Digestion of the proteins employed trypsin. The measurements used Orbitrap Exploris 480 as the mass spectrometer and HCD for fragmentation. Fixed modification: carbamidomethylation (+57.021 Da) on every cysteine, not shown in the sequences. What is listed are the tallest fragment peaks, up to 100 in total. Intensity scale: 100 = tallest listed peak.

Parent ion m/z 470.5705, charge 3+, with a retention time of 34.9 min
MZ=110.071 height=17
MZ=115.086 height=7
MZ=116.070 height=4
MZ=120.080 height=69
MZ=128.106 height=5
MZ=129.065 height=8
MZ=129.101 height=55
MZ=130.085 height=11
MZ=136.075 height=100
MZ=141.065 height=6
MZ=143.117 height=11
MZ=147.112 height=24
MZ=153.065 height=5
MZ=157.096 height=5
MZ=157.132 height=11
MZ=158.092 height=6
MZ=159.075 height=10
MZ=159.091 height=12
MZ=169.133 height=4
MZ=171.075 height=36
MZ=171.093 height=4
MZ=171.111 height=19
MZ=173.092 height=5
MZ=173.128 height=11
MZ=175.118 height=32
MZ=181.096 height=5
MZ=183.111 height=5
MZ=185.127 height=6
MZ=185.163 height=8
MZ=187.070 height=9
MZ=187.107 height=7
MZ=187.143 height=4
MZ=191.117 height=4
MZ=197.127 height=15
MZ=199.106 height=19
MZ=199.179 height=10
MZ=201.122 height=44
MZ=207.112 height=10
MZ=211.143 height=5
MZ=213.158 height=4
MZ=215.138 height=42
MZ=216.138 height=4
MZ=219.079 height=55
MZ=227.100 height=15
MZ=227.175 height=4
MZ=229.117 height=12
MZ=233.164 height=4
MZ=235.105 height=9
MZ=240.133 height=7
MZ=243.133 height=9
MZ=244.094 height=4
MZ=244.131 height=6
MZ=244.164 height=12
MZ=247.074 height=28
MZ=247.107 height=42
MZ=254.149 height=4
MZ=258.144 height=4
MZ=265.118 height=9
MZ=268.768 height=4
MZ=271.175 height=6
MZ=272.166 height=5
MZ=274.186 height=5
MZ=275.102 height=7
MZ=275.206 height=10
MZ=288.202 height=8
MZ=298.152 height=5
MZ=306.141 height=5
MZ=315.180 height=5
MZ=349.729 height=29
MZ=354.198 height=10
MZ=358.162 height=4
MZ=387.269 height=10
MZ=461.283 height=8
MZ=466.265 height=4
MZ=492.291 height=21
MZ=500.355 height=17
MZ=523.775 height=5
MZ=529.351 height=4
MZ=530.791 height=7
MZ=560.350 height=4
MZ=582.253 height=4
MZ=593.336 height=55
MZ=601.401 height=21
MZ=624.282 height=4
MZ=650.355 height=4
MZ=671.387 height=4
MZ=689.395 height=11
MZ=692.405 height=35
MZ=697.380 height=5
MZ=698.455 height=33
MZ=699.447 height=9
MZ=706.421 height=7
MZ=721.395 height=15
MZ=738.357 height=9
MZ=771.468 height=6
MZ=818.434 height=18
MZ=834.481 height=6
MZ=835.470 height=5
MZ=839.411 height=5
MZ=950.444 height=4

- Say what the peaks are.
  129.101 → y1-H2O
130.085 → y1-NH3
136.075 → imm. Y
147.112 → y1
159.091 → imm. W
265.118 → a2
272.166 → y4-NH3 2+
275.102 → b2-H2O
275.206 → y2
461.283 → y3
466.265 → y7 2+
523.775 → y8 2+
560.350 → y4
671.387 → y5-H2O
689.395 → y5
818.434 → y6

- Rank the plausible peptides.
  1. EYADLEEVWKK 0.99

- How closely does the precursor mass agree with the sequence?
  Expected m/z 470.5698; deviation +1.6 ppm.